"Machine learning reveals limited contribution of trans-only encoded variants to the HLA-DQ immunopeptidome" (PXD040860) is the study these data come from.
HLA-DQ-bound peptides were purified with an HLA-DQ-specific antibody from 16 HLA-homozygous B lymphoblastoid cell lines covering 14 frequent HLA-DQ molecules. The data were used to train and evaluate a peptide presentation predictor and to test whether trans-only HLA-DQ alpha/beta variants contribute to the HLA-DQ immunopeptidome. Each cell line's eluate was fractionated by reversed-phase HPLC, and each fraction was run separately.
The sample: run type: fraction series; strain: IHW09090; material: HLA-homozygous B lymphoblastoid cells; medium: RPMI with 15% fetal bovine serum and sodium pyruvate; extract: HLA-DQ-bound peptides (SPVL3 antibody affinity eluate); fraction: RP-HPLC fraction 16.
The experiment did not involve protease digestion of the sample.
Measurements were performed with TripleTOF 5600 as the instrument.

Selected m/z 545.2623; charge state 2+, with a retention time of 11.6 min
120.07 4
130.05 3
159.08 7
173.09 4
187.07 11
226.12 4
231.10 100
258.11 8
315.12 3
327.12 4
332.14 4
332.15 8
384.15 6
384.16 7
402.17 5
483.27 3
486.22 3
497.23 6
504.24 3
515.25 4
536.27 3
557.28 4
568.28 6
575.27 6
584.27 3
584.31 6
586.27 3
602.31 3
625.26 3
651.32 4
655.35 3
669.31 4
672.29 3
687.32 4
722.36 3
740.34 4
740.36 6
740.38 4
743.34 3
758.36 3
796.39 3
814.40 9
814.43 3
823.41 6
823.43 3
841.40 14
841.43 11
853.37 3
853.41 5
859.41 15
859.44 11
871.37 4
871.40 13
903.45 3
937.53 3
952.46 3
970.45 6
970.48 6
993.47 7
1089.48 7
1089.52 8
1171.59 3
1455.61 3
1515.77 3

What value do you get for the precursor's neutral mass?
1088.510 Da, where the mass equals 2 times (m/z − 1.00728).

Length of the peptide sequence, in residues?
The peptide has 12 residues.

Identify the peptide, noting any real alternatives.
{"DAAGSIATATPD": "90%"}

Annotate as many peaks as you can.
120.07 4 none
130.05 3 none
159.08 7 a2
173.09 4 int(AT)
187.07 11 b2
226.12 4 none
231.10 100 y2
258.11 8 b3
315.12 3 b4
327.12 4 none
332.14 4 none
332.15 8 y3
384.15 6 b5-H2O
384.16 7 none
402.17 5 b5
483.27 3 none
486.22 3 y5-H2O
497.23 6 b6-H2O
504.24 3 none
515.25 4 b6
536.27 3 none
557.28 4 none
568.28 6 b7-H2O
575.27 6 y6
584.27 3 none
584.31 6 none
586.27 3 none
602.31 3 none
625.26 3 none
651.32 4 none
655.35 3 none
669.31 4 b8-H2O
672.29 3 none
687.32 4 b8
722.36 3 none
740.34 4 none
740.36 6 b9-H2O
740.38 4 none
743.34 3 none
758.36 3 b9
796.39 3 none
814.40 9 y9-H2O
814.43 3 none
823.41 6 none
823.43 3 none
841.40 14 b10-H2O
841.43 11 none
853.37 3 none
853.41 5 none
859.41 15 b10
859.44 11 none
871.37 4 none
871.40 13 none
903.45 3 y10
937.53 3 none
952.46 3 none
970.45 6 none
970.48 6 none
993.47 7 none
1089.48 7 none
1089.52 8 none
1171.59 3 none
1455.61 3 none
1515.77 3 none

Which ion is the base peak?
The peak at m/z 231.10 is assigned to y2, which represents the last 2 residues (PD), charge 1+.

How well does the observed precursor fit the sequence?
Calc. m/z 545.2566, error +10.5 ppm.

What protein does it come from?
N-acetyl-D-glucosamine kinase (NAGK, Q9UJ70), residues 107 to 118.

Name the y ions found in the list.
y2, y3, y6 and y10.